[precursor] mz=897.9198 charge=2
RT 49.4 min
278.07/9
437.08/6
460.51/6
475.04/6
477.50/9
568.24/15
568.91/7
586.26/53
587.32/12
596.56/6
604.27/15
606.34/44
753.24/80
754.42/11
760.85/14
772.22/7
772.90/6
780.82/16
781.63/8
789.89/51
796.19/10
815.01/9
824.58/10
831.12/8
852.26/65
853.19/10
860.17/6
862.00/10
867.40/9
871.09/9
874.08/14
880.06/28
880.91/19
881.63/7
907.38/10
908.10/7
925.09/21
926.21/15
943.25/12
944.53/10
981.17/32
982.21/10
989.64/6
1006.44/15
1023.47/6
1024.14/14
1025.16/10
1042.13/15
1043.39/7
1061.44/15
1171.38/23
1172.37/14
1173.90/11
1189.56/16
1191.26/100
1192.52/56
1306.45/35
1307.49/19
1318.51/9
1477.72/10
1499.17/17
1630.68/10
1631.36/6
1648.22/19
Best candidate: ESTGNDPLEVFEQAMK
Match probability: 0.99
Other possibilities: nothing close
PTMs: none
Theoretical neutral mass: 1793.8142 Da
Error: +6.1 ppm
Share of listed intensity explained: 54%
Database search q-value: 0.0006
Protein: Small ribosomal subunit protein uS7 (rpsG, A0A2T5IPA7)
Fragment matches: y2 278.07, y5 606.34, y6 753.24, y7 852.26, y8 981.17, y10 1191.26, y10++ 596.56, y11 1306.45, y13 1477.72, y14++ 789.89, b6 604.27, b9 943.25, b10 1042.13, b11 1189.56, b12 1318.51, y14-H2O++ 780.82, b8-H2O 796.19, b11-H2O 1171.38, b15-H2O 1630.68, b15-NH3 1631.36, y6 isotope 754.42, y7 isotope 853.19, y8 isotope 982.21, y11 isotope 1307.49

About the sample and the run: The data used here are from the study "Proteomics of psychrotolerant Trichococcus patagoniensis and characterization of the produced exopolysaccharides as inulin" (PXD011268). The specimen is from Trichococcus patagoniensis. Enzyme: trypsin. Acquisition: CID on LTQ Orbitrap. The fragment scans are low resolution (about ±0.5 m/z).